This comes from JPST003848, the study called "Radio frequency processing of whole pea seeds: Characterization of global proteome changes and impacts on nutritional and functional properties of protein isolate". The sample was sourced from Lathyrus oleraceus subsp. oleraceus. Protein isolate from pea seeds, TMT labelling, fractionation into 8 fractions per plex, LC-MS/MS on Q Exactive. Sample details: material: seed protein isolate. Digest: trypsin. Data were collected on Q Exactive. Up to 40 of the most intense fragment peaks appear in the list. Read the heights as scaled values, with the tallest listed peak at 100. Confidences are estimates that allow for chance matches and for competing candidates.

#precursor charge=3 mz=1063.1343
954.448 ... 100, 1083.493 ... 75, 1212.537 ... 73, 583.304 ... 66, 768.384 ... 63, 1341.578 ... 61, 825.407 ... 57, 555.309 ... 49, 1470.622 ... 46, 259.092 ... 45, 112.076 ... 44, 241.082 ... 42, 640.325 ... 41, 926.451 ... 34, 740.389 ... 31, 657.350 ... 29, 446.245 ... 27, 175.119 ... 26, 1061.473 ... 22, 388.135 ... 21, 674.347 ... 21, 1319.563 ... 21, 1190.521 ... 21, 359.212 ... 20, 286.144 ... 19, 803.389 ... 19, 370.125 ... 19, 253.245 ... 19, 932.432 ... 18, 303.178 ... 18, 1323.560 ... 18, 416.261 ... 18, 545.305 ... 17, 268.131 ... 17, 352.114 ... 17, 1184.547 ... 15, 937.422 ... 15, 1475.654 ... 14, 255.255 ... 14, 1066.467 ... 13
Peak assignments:
ion	m/z
y1	175.12
y2	303.18
y3	416.26
y11	1475.65
b1	359.21
b2	446.25
b3	583.30
b4	640.33
b5	768.38
b6	825.41
b7	954.45
b8	1083.49
b9	1212.54
b10	1341.58
b11	1470.62
b7-NH3	937.42
b8-NH3	1066.47
b10-H2O	1323.56
a3	555.31
a5	740.39
a7	926.45
internal-EE-H2O	241.08
internal-EE	259.09
internal-EEE-H2O	370.13
internal-EEE	388.14
Possible peptides:
- [+229.1629]-ESHGQGEEEEELEK[+100.0160]EEEEEEGIQR [0.85]
Modifications: a TMT 6/10/11-plex tag on the N-terminus and succinylation on K14
Chemical formula: C126[13C]4H200N33[15N]O59
Error: +0.4 ppm
Protein's organism: Pisum sativum
Precursor neutral mass: 3186.381 Da
Stretches of unproven order: L12-E13, K14-G21